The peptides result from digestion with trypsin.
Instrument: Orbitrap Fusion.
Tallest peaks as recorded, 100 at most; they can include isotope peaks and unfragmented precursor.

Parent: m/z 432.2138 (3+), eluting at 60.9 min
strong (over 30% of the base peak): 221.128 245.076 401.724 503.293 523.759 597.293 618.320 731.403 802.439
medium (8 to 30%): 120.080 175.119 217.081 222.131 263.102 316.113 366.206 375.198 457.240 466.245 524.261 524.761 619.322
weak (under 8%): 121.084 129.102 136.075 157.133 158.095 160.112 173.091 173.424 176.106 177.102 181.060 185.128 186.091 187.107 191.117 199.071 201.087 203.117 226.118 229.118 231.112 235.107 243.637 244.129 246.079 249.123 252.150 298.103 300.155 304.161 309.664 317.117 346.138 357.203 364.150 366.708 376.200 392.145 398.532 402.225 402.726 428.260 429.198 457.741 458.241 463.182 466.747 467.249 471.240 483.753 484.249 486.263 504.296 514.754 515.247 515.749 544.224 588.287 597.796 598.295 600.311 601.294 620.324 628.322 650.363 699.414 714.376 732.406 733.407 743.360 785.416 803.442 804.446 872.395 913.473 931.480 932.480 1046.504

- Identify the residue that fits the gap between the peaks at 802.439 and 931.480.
  It works out to 129.041, which fits glutamate (E) (residue mass 129.043).

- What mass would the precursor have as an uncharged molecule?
  Using (m/z − 1.00728) × 3, the mass is 1293.620 Da.

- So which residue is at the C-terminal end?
  It is arginine (R).

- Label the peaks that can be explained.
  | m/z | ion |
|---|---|
| 120.080 | imm. F |
| 121.084 | imm. F iso1 |
| 157.133 | internal-AL-CO |
| 173.091 | internal-EA-CO |
| 175.119 | y1 |
| 185.128 | internal-AL |
| 201.087 | internal-EA |
| 217.081 | internal-DE-CO |
| 221.128 | a2 |
| 222.131 | a2 iso1 |
| 229.118 | internal-LD |
| 231.112 | b2-H2O |
| 235.107 | internal-FD-CO |
| 243.637 | y4-NH3++ |
| 244.129 | internal-DK |
| 245.076 | internal-DE |
| 246.079 | internal-DE iso1 |
| 249.123 | b2 |
| 252.150 | y4++ |
| 263.102 | internal-FD |
| 298.103 | internal-DEA-H2O |
| 300.155 | internal-ALD |
| 304.161 | y2 |
| 309.664 | y5++ |
| 316.113 | internal-DEA |
| 317.117 | internal-DEA iso1 |
| 346.138 | b3-H2O |
| 357.203 | y6-H2O++ |
| 364.150 | b3 |
| 366.206 | y6++ |
| 366.708 | y6++ iso1 |
| 375.198 | y3 |
| 376.200 | y3 iso1 |
| 392.145 | internal-FDE |
| 398.532 | y10+++ |
| 401.724 | y7++ |
| 402.225 | y7++ iso1 |
| 402.726 | y7++ iso2 |
| 429.198 | internal-DEAL |
| 457.240 | y8-H2O++ |
| 457.741 | y8-H2O++ iso1 |
| 458.241 | y8-H2O++ iso2 |
| 463.182 | internal-FDEA |
| 466.245 | y8++ |
| 466.747 | y8++ iso1 |
| 467.249 | y8++ iso2 |
| 486.263 | y4-NH3 |
| 503.293 | y4 |
| 504.296 | y4 iso1 |
| 514.754 | y9-H2O++ |
| 515.247 | y9-NH3++ |
| 515.749 | y9-NH3++ iso1 |
| 523.759 | y9++ |
| 524.261 | y9++ iso1 |
| 524.761 | y9++ iso2 |
| 588.287 | y10-H2O++ |
| 597.293 | y10++ |
| 597.796 | y10++ iso1 |
| 598.295 | y10++ iso2 |
| 600.311 | y5-H2O |
| 601.294 | y5-NH3 |
| 618.320 | y5 |
| 619.322 | y5 iso1 |
| 620.324 | y5 iso2 |
| 714.376 | y6-NH3 |
| 731.403 | y6 |
| 732.406 | y6 iso1 |
| 733.407 | y6 iso2 |
| 785.416 | y7-NH3 |
| 802.439 | y7 |
| 803.442 | y7 iso1 |
| 804.446 | y7 iso2 |
| 913.473 | y8-H2O |
| 931.480 | y8 |
| 932.480 | y8 iso1 |
| 1046.504 | y9 |

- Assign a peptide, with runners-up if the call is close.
  - TFDEALDKAER, very high, 99%